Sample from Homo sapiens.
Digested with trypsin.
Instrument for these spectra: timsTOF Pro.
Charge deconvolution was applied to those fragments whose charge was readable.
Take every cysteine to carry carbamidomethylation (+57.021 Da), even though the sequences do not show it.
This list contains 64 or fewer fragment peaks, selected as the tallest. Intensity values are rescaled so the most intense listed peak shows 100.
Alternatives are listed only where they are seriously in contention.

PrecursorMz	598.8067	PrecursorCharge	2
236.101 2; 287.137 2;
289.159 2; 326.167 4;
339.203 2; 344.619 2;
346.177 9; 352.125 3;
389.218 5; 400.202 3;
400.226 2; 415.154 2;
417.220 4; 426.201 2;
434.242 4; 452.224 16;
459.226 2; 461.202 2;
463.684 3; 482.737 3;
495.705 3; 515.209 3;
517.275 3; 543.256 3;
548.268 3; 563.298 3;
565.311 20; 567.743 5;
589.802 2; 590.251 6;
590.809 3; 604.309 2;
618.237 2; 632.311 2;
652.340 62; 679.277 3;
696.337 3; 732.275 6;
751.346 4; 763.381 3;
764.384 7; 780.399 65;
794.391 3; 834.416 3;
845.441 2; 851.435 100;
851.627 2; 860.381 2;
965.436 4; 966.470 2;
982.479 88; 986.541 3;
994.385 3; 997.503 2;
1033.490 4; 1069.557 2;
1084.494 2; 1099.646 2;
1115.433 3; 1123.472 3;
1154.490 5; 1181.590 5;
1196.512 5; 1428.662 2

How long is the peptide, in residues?
The peptide has 11 residues.

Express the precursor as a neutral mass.
1195.599 Da, the result of (m/z minus 1.00728) times 2.

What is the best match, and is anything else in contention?
TLMAQSIYGGR
How sure: 0.99

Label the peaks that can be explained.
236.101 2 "none"; 287.137 2 "int(AQS)";
289.159 2 "y3+"; 326.167 4 "none";
339.203 2 "none"; 344.619 2 "none";
346.177 9 "b3+"; 352.125 3 "none";
389.218 5 "a4+"; 400.202 3 "none";
400.226 2 "none"; 415.154 2 "none";
417.220 4 "b4+"; 426.201 2 "none";
434.242 4 "none"; 452.224 16 "y4+";
459.226 2 "none"; 461.202 2 "none";
463.684 3 "none"; 482.737 3 "y9-H2O++";
495.705 3 "none"; 515.209 3 "none";
517.275 3 "none"; 543.256 3 "none";
548.268 3 "none"; 563.298 3 "none";
565.311 20 "y5+"; 567.743 5 "none";
589.802 2 "prec-H2O++"; 590.251 6 "none";
590.809 3 "none"; 604.309 2 "a6+";
618.237 2 "none"; 632.311 2 "b6+";
652.340 62 "y6+"; 679.277 3 "none";
696.337 3 "none"; 732.275 6 "none";
751.346 4 "none"; 763.381 3 "y7-NH3+";
764.384 7 "none"; 780.399 65 "y7+";
794.391 3 "none"; 834.416 3 "y8-NH3+";
845.441 2 "none"; 851.435 100 "y8+";
851.627 2 "none"; 860.381 2 "none";
965.436 4 "y9-NH3+"; 966.470 2 "none";
982.479 88 "y9+"; 986.541 3 "none";
994.385 3 "none"; 997.503 2 "none";
1033.490 4 "none"; 1069.557 2 "none";
1084.494 2 "none"; 1099.646 2 "none";
1115.433 3 "none"; 1123.472 3 "none";
1154.490 5 "none"; 1181.590 5 "none";
1196.512 5 "none"; 1428.662 2 "none"

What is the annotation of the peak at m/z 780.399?
What appears at m/z 780.399 is y7+, namely the last 7 residues (QSIYGGR), charge 1+.